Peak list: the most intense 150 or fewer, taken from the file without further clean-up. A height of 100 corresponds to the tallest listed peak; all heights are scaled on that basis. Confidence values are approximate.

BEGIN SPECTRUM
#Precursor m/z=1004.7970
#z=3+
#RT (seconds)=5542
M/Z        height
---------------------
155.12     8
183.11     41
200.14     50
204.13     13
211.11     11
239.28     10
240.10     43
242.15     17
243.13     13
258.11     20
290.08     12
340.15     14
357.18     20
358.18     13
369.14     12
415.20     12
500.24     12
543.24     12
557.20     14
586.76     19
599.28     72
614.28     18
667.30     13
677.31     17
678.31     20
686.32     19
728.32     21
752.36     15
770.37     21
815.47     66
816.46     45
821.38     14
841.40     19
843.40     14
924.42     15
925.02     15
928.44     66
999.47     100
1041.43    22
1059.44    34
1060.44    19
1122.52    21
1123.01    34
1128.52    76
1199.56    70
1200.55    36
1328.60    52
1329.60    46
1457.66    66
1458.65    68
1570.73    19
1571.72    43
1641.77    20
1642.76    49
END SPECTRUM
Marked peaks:
204.13 y2
599.28 y5
728.32 y6
841.40 y7
928.44 y8
999.47 y9
500.24 y9(2+)
1128.52 y10
1199.56 y11
1328.60 y12
1457.66 y13
1570.73 y14
1641.77 y15
821.38 y15(2+)
357.18 b3
614.28 b5
770.37 b6
1059.44 b8
586.76 b9(2+)
686.32 b11(2+)
211.11 b2-NH3
340.15 b3-NH3
752.36 b6-H2O
1041.43 b8-H2O
677.31 b11-H2O(2+)
200.14 a2
240.10 internal-EQ-H2O
242.15 internal-LQ
243.13 internal-EL
258.11 internal-EQ
290.08 internal-C(+57.02)E
543.24 internal-EQEK(+27.99)
1060.44 b8 iso1
1200.55 y11 iso1
1329.60 y12 iso1
Peptide candidates: {"QVEQEK(+27.99)C(+57.02)ELQAALEEAEASLEHEEGK": 0.45, "QVEQEK(+27.99)C(+57.02)EIQAALEEAEASLEHEEGK": 0.45}
Mass alone cannot separate the I and L versions.
Measured neutral mass: 3011.369 Da

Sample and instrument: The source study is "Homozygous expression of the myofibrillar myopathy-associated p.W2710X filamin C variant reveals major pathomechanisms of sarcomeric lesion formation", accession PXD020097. Sampled organism(s): Mus musculus. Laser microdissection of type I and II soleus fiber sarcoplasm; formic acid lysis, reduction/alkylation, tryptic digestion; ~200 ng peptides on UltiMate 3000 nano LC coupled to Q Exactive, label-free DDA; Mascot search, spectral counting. Sample details: material: soleus muscle fiber sarcoplasm, laser-microdissected; extract: tryptic digest. Protein cleavage by trypsin. The peptides were measured on Q Exactive.